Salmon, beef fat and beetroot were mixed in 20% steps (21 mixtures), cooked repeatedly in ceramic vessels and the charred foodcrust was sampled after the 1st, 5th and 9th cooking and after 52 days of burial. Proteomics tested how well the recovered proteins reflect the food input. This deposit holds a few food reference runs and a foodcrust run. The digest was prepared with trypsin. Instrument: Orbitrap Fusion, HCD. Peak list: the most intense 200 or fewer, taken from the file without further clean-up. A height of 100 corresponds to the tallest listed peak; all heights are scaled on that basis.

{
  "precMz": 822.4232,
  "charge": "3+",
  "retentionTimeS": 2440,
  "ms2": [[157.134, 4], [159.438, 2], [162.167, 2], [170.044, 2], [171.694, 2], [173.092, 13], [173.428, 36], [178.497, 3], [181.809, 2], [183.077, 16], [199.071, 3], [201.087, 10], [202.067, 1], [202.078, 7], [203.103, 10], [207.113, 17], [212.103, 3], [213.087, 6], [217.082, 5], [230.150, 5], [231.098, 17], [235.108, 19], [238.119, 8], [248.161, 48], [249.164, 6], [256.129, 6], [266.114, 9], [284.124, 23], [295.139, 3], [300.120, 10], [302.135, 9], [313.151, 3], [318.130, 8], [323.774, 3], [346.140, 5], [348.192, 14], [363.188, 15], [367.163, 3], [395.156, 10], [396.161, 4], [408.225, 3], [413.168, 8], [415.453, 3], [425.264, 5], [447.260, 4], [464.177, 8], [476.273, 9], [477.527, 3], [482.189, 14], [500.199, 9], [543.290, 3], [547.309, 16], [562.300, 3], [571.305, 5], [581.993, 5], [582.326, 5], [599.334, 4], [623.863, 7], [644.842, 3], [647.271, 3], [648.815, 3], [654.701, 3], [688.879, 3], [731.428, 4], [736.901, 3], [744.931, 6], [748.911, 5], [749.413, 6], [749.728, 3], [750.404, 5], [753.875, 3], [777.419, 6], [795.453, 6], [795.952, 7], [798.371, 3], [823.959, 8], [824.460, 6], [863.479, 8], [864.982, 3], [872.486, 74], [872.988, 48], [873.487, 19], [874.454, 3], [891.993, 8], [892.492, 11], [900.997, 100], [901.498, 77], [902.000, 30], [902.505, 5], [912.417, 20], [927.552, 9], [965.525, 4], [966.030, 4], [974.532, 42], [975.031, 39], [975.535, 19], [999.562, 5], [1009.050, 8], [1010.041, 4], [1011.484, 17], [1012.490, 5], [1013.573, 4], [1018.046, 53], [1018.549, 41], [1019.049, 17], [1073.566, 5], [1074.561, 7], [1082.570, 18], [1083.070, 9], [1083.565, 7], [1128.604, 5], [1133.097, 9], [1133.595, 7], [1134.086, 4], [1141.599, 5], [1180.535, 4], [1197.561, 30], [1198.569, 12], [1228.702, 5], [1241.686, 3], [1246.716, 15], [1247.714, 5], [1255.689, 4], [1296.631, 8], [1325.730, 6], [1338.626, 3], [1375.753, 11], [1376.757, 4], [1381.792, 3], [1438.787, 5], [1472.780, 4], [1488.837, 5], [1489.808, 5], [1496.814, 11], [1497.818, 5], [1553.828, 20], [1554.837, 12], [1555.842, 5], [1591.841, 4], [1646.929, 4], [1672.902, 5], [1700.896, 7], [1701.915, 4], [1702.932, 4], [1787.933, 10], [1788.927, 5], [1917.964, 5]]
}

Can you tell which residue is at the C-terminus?
Lysine (K).

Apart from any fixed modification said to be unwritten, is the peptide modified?
No, none to report.

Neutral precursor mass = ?
It comes to 2464.248 Da, via (m/z − 1.00728) × 3.

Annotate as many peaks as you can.
y(2): 248.16
y(3): 363.19
y(4): 476.27
y(5): 547.31
y(7): 731.43
y(9): 927.55
y(11): 1246.72
y(11)^2+: 623.86
y(12): 1375.75
y(13): 1488.84
y(13)^2+: 744.93
y(14)^2+: 795.45
y(16)^2+: 872.49
y(17)^2+: 901.00
y(18)^2+: 974.53
y(19)^2+: 1018.05
y(20)^2+: 1082.57
y(21)^2+: 1133.10
b(2): 201.09
b(3): 302.14
y(2)-H2O: 230.15
y(11)-H2O: 1228.70
y(16)-H2O^2+: 863.48
y(17)-H2O^2+: 891.99
y(17)-NH3^2+: 892.49
y(18)-H2O^2+: 965.53
y(19)-H2O^2+: 1009.05
y(20)-H2O^2+: 1073.57
b(2)-H2O: 183.08
b(3)-H2O: 284.12
b(4)-H2O: 413.17
b(5)-H2O: 500.20
b(6)-H2O: 647.27
a(2): 173.09
internal-ES-H2O: 199.07
internal-TE-CO: 203.10
internal-SF-CO: 207.11
internal-GPG: 212.10
internal-TE-H2O: 213.09
internal-ES: 217.08
internal-TE: 231.10
internal-SF: 235.11
internal-PGT-H2O: 238.12
internal-PGT: 256.13
internal-TES-H2O: 300.12
internal-GPGT: 313.15
internal-TES: 318.13
internal-IEYR: 562.30
y(2) isotope: 249.16
y(14)^2+ isotope: 795.95
y(16)^2+ isotope: 872.99
y(16)^2+ 2nd isotope: 873.49
y(17)^2+ isotope: 901.50
y(17)^2+ 2nd isotope: 902.00
y(17)^2+ 3rd isotope: 902.51
y(18)-H2O^2+ isotope: 966.03
y(18)^2+ isotope: 975.03
y(18)^2+ 2nd isotope: 975.54
y(19)^2+ isotope: 1018.55
y(19)^2+ 2nd isotope: 1019.05
y(20)^2+ isotope: 1083.07
y(20)^2+ 2nd isotope: 1083.57
y(21)^2+ isotope: 1133.60
y(11) isotope: 1247.71
y(12) isotope: 1376.76

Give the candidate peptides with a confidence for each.
  EATESFGPGTIEYRPVAIALDTK: 99%